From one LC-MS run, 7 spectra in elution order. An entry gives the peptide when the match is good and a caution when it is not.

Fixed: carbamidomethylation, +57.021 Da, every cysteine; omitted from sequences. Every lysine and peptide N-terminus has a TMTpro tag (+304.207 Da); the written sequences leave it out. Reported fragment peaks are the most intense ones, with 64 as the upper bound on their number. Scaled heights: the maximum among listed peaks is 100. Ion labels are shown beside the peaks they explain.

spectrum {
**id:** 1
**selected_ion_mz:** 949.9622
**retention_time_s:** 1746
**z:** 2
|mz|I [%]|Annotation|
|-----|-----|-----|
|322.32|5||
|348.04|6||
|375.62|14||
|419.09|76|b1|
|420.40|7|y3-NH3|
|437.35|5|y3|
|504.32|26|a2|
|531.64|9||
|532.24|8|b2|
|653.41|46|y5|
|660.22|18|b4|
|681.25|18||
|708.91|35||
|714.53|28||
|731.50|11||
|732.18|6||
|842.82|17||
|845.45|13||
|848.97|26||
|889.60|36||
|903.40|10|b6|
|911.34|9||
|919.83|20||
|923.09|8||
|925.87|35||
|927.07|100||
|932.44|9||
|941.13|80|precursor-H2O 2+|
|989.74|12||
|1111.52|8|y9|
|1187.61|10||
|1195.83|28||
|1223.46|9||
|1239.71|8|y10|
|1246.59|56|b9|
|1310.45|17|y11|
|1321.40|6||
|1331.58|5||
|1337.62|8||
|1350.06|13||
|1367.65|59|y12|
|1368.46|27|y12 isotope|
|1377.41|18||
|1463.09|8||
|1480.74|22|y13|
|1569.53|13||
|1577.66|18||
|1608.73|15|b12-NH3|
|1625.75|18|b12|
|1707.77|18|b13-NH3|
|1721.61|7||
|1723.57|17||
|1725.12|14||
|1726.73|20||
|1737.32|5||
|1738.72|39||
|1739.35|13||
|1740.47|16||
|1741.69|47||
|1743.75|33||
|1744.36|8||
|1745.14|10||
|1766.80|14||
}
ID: NIGAQS[Formyl]NNDSEYVR
Est. probability: 0.85
Mods: formylation on S6
Chemical formula: C72[13C]7H124N22[15N]2O30

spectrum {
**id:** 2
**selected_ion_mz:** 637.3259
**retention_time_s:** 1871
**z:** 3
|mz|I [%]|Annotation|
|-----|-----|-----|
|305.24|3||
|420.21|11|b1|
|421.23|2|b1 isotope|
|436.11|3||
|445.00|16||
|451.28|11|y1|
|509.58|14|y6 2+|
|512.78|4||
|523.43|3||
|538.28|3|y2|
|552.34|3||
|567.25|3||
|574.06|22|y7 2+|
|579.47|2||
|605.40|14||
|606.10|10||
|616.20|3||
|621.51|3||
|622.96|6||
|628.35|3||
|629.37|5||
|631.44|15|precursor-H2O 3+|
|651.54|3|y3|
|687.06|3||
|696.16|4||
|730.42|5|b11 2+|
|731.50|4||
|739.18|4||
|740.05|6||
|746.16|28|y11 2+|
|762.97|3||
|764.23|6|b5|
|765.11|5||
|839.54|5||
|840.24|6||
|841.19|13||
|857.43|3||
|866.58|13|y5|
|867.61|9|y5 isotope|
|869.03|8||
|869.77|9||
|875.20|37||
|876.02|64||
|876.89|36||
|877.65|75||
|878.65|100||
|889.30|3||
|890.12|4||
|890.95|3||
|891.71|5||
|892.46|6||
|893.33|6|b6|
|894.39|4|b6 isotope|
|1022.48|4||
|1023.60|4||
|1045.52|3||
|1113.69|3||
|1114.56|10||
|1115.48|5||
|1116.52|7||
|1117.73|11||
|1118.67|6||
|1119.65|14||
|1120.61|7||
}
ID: DGASEEETNLSK with a sodium ion in place of a proton (+21.982 Da) (unlocalised)
Est. probability: 0.90

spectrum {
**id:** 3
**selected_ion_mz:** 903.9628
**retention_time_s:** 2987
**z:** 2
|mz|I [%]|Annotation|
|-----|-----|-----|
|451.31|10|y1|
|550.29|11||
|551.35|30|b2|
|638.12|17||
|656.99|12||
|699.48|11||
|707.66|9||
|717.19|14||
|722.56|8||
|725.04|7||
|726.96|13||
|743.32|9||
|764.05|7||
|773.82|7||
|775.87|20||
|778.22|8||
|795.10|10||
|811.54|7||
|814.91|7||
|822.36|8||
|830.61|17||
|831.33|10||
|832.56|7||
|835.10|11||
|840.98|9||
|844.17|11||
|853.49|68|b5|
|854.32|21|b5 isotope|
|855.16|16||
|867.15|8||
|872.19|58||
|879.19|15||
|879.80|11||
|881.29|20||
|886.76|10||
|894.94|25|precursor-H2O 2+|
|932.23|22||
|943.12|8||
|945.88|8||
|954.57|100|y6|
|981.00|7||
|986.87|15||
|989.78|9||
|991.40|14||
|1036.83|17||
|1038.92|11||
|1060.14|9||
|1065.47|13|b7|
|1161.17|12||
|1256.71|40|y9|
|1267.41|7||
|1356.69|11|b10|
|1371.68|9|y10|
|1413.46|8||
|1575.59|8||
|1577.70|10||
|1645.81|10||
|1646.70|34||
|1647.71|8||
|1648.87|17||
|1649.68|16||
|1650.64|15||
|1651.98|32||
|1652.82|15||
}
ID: MDSSQPS[Formyl]GSFK
Est. probability: 0.55
Competing matches: MDSSQPSGS[Formyl]FK (0.30)

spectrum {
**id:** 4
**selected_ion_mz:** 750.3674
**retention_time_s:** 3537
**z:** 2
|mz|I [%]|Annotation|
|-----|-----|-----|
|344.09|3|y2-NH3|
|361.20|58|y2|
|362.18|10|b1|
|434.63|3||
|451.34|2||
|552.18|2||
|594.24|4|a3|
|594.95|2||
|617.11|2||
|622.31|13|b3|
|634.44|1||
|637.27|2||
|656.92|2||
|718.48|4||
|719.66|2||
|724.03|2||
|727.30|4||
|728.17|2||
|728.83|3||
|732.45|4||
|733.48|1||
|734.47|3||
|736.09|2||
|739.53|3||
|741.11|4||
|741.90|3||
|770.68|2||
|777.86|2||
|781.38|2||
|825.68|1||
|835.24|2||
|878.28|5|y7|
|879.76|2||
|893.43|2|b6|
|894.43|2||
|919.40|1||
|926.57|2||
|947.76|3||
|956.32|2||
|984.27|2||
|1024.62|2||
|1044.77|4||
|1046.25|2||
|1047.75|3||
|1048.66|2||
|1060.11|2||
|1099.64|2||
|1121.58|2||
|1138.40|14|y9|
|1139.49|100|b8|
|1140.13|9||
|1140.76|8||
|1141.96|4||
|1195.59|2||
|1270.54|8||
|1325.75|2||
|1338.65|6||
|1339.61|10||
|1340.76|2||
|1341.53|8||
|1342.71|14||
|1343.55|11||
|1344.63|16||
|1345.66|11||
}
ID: GPYPSSMDWR
Est. probability: 0.99
Mods: only the fixed ones
Chemical formula: C61[13C]7H99N15[15N]2O19S

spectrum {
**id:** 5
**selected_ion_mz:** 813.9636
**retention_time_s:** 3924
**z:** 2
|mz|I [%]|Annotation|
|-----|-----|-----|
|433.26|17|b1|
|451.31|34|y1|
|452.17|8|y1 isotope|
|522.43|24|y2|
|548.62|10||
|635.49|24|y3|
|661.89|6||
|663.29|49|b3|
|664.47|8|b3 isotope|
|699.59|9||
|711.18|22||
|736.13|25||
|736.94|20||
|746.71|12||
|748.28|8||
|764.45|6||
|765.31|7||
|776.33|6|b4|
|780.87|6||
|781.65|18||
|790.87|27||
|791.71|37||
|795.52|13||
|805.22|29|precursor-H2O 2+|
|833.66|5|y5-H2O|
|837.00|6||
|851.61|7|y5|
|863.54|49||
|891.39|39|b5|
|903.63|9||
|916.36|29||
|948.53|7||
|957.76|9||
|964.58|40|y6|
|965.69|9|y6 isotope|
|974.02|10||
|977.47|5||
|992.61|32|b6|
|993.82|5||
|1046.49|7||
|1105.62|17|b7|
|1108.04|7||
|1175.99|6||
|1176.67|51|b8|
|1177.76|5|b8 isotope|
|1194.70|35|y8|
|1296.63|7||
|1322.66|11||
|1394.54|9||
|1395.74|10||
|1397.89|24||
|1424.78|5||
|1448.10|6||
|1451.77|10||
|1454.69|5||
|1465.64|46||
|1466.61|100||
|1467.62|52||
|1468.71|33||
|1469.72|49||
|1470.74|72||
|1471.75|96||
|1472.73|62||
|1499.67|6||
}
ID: QS[Formyl]DLDTLAK
Est. probability: 0.90
Mods: formylation on S2
Chemical formula: C58[13C]14H121N13[15N]4O24

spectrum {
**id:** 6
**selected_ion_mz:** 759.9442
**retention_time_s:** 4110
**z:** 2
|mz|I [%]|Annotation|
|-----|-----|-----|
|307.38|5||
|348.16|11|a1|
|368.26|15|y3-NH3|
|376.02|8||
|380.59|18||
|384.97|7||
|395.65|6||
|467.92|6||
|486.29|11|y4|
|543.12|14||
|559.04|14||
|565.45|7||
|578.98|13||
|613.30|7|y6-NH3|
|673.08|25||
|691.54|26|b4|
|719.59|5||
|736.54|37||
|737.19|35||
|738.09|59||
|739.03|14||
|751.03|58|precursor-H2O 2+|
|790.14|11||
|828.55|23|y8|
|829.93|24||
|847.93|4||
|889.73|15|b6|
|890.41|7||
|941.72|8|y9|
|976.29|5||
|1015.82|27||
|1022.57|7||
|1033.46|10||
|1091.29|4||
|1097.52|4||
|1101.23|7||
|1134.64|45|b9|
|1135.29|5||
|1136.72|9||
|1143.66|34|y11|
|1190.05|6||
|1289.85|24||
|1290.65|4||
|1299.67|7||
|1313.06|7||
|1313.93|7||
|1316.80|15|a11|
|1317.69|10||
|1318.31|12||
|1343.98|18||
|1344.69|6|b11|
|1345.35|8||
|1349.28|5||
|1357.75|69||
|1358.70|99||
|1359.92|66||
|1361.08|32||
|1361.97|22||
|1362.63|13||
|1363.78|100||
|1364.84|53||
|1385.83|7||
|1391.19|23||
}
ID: AS[Formyl]SIVVSGTPIR
Est. probability: 0.45
Competing matches: ASS[Formyl]IVVSGTPIR (0.45)

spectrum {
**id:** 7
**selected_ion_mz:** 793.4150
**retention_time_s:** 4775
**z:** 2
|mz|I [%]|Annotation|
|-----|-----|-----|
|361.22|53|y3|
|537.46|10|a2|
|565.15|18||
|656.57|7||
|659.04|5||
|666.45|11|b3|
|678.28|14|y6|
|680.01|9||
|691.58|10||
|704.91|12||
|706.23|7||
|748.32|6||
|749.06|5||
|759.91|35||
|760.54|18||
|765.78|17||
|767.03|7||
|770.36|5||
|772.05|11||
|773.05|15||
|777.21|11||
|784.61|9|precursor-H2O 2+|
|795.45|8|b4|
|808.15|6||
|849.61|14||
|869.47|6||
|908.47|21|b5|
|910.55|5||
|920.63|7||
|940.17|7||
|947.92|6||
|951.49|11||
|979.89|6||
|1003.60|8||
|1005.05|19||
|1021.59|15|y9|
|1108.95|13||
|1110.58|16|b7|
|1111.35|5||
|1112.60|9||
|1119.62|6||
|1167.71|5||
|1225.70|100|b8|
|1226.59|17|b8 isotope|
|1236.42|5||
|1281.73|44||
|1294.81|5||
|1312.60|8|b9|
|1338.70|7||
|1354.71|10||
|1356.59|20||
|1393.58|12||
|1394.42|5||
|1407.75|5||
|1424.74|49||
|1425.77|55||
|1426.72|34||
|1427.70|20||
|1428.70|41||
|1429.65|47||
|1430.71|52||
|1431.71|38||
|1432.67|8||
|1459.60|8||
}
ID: PYTEIMADSVR
Est. probability: 0.99
Mods: only the fixed ones
Chemical formula: C63[13C]7H113N15[15N]2O22S

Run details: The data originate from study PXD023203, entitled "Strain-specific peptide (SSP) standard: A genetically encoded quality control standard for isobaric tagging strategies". Origin (species): Mus musculus. Experimental condition: material: liver; mixed channels: liver from 8 mouse strains (129S1/SvImJ, A/J, C57BL/6J, CAST/EiJ, NOD/ShiLtJ, NZO/HlLtJ, PWK/PhJ, WSB/EiJ). The peptides come from proteins digested with trypsin. The fragmentation method was CID, and the measurements were made on Orbitrap Eclipse. Low-resolution MS/MS; allow 0.5 m/z on fragment masses.